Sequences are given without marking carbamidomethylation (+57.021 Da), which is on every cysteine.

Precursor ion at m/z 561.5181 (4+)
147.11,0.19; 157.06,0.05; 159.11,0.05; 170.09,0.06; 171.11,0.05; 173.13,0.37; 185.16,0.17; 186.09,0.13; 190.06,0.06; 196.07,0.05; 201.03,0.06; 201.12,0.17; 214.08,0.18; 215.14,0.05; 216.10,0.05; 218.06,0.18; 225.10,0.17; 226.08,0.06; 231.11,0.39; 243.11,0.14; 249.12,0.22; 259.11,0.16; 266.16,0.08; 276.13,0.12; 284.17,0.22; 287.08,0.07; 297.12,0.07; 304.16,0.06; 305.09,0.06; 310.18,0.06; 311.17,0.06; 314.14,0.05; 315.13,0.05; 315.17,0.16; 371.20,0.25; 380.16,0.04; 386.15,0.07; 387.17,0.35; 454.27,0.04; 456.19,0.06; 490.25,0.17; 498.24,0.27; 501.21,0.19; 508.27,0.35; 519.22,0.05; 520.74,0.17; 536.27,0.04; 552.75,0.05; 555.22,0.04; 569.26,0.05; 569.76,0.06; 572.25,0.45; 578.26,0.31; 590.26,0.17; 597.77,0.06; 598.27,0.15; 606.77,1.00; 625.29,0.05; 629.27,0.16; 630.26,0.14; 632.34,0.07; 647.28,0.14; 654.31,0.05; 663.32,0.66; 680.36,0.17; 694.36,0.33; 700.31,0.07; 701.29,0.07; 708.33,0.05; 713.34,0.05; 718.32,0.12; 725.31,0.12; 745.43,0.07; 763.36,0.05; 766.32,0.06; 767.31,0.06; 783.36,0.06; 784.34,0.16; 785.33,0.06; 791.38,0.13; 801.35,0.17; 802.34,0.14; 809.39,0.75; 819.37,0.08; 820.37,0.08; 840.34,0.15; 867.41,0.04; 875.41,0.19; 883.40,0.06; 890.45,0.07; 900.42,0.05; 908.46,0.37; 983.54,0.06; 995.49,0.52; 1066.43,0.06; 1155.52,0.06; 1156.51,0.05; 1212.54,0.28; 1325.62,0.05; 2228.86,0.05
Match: EFQNAGATVIGCSVDSVHSHK
ID confidence: secure, 99%
Not ruled out: n/a
PTMs: only the fixed ones
Matched intensity: 75%
Bonds covered: 16 of 20
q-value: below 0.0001
Taxon: Bdellovibrio bacteriovorus
Labelled peaks: 147.11 y1, 170.09 y4^3+, 171.11 IG internal, 173.13 TV-CO internal, 186.09 NA internal, 190.06 GC-CO internal, 201.12 TV internal, 218.06 GC internal, 225.10 HS internal, 243.11 QN internal, 249.12 a2, 259.11 b2-H2O, 266.16 y2-H2O, 276.13 FQ internal, 284.17 y2, 287.08 GCS-H2O internal, 305.09 GCS internal, 314.14 QNA internal, 371.20 y3, 387.17 b3-H2O, 490.25 y4-H2O, 498.24 y9^2+, 501.21 b4-H2O, 508.27 y4, 519.22 b4, 569.26 y10-H2O^2+, 569.76 y10-NH3^2+, 572.25 b5-H2O, 578.26 y10^2+, 590.26 b5, 597.77 y11-H2O^2+, 598.27 y11-NH3^2+, 606.77 y11^2+, 629.27 b6-H2O, 630.26 b6-NH3, 647.28 b6, 654.31 y12-H2O^2+, 663.32 y12^2+, 694.36 y6, 700.31 b7-H2O, 701.29 b7-NH3, 718.32 b7, 763.36 y14^2+, 791.38 y7-H2O, 801.35 b8-H2O, 802.34 b8-NH3, 809.39 y7, 819.37 b8, 820.37 b8 iso1, 890.45 y8-H2O, 900.42 b9-H2O, 908.46 y8, 995.49 y9, 1155.52 y10, 1212.54 y11, 1325.62 y12

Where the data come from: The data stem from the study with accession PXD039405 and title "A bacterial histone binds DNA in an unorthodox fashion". Conditions of this sample: organism: Bdellovibrio bacteriovorus; material: cells; extract: whole cell extract; method: Q Exactive, HCD, 120 min gradient. Peptides were generated by digestion with trypsin. Ions fragmented via HCD.